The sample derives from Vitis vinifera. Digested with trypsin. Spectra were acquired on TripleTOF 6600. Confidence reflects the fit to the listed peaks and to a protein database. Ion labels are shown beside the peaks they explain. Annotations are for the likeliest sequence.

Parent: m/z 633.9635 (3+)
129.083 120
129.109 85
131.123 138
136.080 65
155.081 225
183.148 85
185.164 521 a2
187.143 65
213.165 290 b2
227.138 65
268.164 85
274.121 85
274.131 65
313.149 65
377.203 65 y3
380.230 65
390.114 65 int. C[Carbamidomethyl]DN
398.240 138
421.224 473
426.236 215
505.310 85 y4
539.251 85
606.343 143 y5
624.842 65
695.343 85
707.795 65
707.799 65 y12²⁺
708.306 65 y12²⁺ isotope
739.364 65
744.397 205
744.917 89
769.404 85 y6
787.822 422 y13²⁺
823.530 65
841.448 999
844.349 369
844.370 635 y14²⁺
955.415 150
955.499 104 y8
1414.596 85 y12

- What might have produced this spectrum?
  IVLC[Carbamidomethyl]DNDDGEYTKTEK
Confidence: 0.99

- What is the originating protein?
  CO(2)-response secreted protease (CRSP_3, A0A438J2S8), residues 408 to 423 (not unique: other genes encoding it, 1).

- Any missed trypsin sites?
  1, located after K13.

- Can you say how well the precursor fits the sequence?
  Using the theoretical m/z of 633.9595, one obtains an error of +6.3 ppm.

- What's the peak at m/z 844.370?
  Identity of m/z 844.370: y14²⁺ - the last 14 residues (LCDNDDGEYTKTEK), charge 2+.